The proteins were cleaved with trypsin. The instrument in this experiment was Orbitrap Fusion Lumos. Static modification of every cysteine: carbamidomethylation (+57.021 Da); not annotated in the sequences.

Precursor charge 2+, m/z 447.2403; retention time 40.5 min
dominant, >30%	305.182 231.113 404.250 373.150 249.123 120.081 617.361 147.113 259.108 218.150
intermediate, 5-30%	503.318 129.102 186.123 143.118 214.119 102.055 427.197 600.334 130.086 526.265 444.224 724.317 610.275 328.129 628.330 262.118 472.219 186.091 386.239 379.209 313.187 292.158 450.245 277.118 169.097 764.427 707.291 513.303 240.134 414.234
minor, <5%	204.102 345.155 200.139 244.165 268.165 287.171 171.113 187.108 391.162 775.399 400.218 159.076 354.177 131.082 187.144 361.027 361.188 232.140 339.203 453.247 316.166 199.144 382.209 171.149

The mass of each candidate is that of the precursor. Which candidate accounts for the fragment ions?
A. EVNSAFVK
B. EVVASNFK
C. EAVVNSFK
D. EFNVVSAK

Option D: EFNVVSAK. Tally of matched b and y ions: 2 for A, 2 for B, 2 for C and 9 for D.

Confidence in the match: secure, 99%
Annotated peaks:
m/z 102.055: a1
m/z 120.081: Imm-F
m/z 129.102: y1-H2O
m/z 130.086: y1-NH3
m/z 131.082: int(SA-CO)
m/z 147.113: y1
m/z 159.076: int(SA)
m/z 169.097: int(VS-H2O)
m/z 171.149: int(VV-CO)
m/z 186.123: int(NV-CO)
m/z 187.108: int(VS)
m/z 199.144: int(VV)
m/z 200.139: y2-H2O
m/z 214.119: int(NV)
m/z 218.150: y2
m/z 249.123: a2
m/z 259.108: b2-H2O
m/z 262.118: int(FN)
m/z 277.118: b2
m/z 287.171: y3-H2O
m/z 305.182: y3
m/z 313.187: int(NVV)
m/z 361.188: int(FNV)
m/z 373.150: b3-H2O
m/z 386.239: y4-H2O
m/z 391.162: b3
m/z 400.218: int(NVVS)
m/z 404.250: y4
m/z 472.219: b4-H2O
m/z 503.318: y5
m/z 600.334: y6-NH3
m/z 617.361: y6
m/z 764.427: y7
Probably co-isolated: GLNCAFGR/2 at m/z 447.72, with b2 171.113, y2 232.140, y3 379.209, y4 450.245, y5 610.275, y6 724.317